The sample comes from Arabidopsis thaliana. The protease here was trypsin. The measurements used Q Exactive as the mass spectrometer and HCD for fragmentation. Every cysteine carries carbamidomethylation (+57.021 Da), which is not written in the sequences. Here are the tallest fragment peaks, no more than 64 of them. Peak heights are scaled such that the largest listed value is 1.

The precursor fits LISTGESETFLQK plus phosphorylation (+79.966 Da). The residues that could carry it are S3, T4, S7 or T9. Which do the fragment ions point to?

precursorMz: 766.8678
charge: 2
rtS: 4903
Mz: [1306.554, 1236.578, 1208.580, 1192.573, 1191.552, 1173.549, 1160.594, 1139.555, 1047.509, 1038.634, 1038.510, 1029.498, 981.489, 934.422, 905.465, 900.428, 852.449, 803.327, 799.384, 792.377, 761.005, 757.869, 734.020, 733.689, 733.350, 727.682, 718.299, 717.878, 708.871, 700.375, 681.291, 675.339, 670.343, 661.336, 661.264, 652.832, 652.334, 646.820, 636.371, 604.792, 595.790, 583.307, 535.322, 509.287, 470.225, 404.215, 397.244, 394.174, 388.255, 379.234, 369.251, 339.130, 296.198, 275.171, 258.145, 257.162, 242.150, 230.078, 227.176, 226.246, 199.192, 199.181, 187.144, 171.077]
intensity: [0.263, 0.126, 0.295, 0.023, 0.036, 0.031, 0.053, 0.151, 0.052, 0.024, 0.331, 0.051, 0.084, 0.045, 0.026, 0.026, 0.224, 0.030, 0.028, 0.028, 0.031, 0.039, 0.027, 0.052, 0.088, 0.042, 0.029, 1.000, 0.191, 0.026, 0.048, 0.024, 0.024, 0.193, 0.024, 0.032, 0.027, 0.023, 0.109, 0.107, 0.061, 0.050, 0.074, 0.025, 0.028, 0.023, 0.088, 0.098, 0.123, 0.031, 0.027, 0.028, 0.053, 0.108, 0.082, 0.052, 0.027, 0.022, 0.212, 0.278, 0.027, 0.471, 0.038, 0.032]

The ion evidence from b3 at 394.174 and y10 at 1139.555 matches a modified S3 and not a modification on T4. The signal assigned to y7 at 852.449, y9 at 1038.510 and y10 at 1139.555 is compatible with S3 and not with S7. Supporting ion data: y7 at 852.449, y9 at 1038.510 and y10 at 1139.555. Fit: S3, not T9. The residue carrying it is S3: LIS[Phospho]TGESETFLQK.

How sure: very high, 99%
Fragment matches: 199.181: a2 | 227.176: b2 | 242.150: internal LQ | 257.162: y2-H2O | 258.145: y2-NH3 | 275.171: y2 | 296.198: b3-H3PO4 | 388.255: y3 | 394.174: b3 | 397.244: b4-H3PO4 | 535.322: y4 | 583.307: b6-H3PO4 | 604.792: y11-H3PO4++ | 636.371: y5 | 661.336: y12-H3PO4++ | 670.343: b7-H3PO4 | 681.291: b6 | 717.878: p-H3PO4++ | 799.384: b8-H3PO4 | 852.449: y7 | 900.428: b9-H3PO4 | 981.489: y8 | 1038.510: y9 | 1139.555: y10 | 1208.580: y11-H3PO4 | 1306.554: y11